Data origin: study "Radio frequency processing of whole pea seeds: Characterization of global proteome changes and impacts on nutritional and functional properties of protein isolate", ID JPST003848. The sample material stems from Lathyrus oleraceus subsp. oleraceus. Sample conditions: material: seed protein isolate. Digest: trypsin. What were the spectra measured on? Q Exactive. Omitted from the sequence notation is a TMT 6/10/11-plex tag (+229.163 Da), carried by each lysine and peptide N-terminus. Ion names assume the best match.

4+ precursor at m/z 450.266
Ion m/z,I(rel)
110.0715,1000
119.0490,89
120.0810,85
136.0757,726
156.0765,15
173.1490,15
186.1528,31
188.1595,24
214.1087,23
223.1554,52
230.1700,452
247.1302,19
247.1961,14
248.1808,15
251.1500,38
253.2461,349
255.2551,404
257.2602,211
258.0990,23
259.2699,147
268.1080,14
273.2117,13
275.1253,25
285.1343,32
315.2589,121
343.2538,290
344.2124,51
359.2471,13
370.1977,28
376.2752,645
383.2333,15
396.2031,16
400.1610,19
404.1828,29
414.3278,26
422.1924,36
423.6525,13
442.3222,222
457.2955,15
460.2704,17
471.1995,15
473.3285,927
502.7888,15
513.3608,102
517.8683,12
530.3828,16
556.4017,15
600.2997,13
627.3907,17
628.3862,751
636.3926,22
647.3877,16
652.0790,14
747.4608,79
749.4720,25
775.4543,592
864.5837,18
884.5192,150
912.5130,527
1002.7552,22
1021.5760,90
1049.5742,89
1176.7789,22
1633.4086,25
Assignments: imm H at 110.0715; imm F at 120.0810; imm Y at 136.0757; int(HL-CO) at 223.1554; cleaved tag at 230.1700; int(HH-CO) at 247.1302; int(HL) at 251.1500; int(HH) at 275.1253; int(FH) at 285.1343; a1+ at 315.2589; b1+ at 343.2538; y1-NH3+ at 359.2471; y1+ at 376.2752; int(DFH) at 400.1610; a2+ at 414.3278; int(FHH) at 422.1924; b2+ at 442.3222; int(ADFH) at 471.1995; y2+ at 473.3285; b3+ at 513.3608; b4+ at 628.3862; y3+ at 636.3926; a5+ at 747.4608; y4+ at 749.4720; b5+ at 775.4543; a6+ at 884.5192; b6+ at 912.5130; a7+ at 1021.5760; b7+ at 1049.5742
Putative peptide: IVADFHHLYPK
P(correct): 99%
From protein: Enoyl reductase (ER) domain-containing protein (KIW84_046206, A0A9D4XLA9); Organism: Pisum sativum; Observed mass: 1797.035 Da; Termini: one end was not made by the enzyme; Order not shown by the fragments: none